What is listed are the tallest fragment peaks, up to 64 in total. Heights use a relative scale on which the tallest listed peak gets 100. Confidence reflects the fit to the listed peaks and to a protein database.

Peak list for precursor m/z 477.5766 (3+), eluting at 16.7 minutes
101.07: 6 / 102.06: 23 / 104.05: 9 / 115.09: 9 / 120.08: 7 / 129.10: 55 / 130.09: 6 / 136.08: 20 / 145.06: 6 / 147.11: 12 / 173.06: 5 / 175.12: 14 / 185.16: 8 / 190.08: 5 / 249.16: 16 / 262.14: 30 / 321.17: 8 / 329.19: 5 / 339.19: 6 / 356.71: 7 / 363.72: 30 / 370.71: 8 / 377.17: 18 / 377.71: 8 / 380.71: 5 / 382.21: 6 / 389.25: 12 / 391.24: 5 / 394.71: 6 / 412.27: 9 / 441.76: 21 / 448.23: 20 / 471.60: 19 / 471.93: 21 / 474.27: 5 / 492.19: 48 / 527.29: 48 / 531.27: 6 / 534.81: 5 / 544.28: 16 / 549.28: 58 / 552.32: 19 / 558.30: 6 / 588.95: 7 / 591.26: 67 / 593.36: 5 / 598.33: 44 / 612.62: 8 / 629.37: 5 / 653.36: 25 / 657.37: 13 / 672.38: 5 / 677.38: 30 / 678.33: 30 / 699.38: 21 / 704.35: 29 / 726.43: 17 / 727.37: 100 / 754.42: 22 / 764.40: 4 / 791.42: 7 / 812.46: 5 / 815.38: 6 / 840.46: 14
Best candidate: GRVVDAEIVDDDK, probability 0.99
PTMs: none; Calculated monoisotopic mass: 1429.7049 Da; Error: +2.2 ppm; Explained intensity: 48%; Bond coverage: 9 of 12; Protein: Chaperone protein DnaK (dnaK, B2UKV6); Species: Akkermansia muciniphila; Neutral mass: 1429.708 Da
Peak assignments:
- 147.11: y1
- 262.14: y2
- 377.17: y3
- 492.19: y4
- 591.26: y5
- 704.35: y6
- 412.27: b4
- 527.29: b5
- 598.33: b6
- 727.37: b7
- 840.46: b8
- 129.10: y1-18
- 130.09: y1-17
- 815.38: y7-18
- 699.38: a7
- 812.46: a8
- 102.06: E immonium

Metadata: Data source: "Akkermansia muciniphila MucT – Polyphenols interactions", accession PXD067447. The origin of the sample is Akkermansia muciniphila ATCC BAA-835. Conditions of this sample: strain: MucT (ATCC BAA-835); material: cells; medium: basal medium; treatment: vehicle control; time: 21 h. Protease: trypsin. Run on Orbitrap Exploris 480, fragmented with HCD.